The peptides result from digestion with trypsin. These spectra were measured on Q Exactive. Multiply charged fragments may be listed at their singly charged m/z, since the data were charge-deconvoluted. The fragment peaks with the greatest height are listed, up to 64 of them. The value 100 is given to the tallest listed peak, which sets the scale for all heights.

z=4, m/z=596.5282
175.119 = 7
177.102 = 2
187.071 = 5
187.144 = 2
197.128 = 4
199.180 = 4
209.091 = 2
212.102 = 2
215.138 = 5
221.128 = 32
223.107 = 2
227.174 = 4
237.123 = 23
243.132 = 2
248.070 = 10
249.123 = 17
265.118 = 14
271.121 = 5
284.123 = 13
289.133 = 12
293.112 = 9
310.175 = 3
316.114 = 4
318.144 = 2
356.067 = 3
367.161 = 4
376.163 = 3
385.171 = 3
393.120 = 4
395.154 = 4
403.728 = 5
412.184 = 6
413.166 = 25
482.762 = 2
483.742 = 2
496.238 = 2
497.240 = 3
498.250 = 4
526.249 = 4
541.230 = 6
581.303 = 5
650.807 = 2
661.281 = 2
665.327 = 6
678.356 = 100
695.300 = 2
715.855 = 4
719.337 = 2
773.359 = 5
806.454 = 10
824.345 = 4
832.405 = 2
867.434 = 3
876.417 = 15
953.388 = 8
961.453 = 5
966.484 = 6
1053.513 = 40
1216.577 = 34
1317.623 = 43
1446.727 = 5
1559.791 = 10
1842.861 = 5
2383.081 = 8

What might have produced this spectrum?
TFYEPGEEITYSC[Carbamidomethyl]KPGYVSR
P(correct): 99%

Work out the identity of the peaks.
m/z 175.119: y1
m/z 187.071: internal GE
m/z 187.144: internal IT-CO
m/z 197.128: internal IT-H2O
m/z 215.138: internal IT
m/z 221.128: a2
m/z 237.123: internal TY-CO
m/z 243.132: internal EI
m/z 248.070: internal SC[Carbamidomethyl]
m/z 249.123: b2
m/z 265.118: internal TY
m/z 284.123: internal EPG
m/z 289.133: internal C[Carbamidomethyl]K
m/z 293.112: internal YE
m/z 316.114: internal GEE
m/z 318.144: internal PGY
m/z 376.163: internal SC[Carbamidomethyl]K
m/z 403.728: y7(2+)
m/z 412.184: b3
m/z 413.166: internal EPGE
m/z 483.742: y8(2+)
m/z 526.249: internal PGEEI
m/z 541.230: b4
m/z 581.303: y5
m/z 650.807: y11-NH3(2+)
m/z 678.356: y6
m/z 695.300: b6
m/z 715.855: y12(2+)
m/z 806.454: y7
m/z 824.345: b7
m/z 953.388: b8
m/z 966.484: y8
m/z 1053.513: y9
m/z 1216.577: y10
m/z 1317.623: y11
m/z 1842.861: y16
m/z 2383.081: precursor